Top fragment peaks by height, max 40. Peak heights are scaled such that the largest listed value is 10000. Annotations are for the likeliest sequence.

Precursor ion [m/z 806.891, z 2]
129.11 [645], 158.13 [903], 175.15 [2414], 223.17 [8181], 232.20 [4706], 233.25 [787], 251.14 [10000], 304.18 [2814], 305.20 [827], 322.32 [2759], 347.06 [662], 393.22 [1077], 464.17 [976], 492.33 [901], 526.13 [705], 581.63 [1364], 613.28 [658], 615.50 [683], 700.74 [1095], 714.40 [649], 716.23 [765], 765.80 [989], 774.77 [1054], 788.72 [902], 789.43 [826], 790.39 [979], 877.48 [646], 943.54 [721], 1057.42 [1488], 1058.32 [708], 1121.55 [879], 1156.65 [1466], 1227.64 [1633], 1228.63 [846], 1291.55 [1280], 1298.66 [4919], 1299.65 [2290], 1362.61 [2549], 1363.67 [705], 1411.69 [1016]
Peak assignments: 251.14 b2, 223.17 a2, 304.18 b3-H2O, 322.32 b3, 1362.61 y12, 175.15 y1, 1291.55 y11, 393.22 b4, 464.17 a5, 158.13 y1-NH3, 492.33 b5, 1121.55 y9, 1363.67 y12 M+1, 877.48 y7
Candidate sequences:
#1 HLAAVDELNEM(ox)AQR | 0.90
Modifications: oxidation on M11; Molecular formula: C66H109N21O24S; Monoisotopic mass: 1611.7675 Da; Bond coverage: 6 of 13; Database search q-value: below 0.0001

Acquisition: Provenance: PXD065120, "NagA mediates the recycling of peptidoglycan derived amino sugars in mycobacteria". Source species: Mycolicibacterium smegmatis. Sample details: material: whole cells; medium: Middlebrook 7H9; time: mid-exponential phase (OD600 0.8); genotype: nagA deletion mutant. The sample was digested using trypsin. MS instrument: Orbitrap Fusion. Fragment m/z values are accurate only to about 0.5.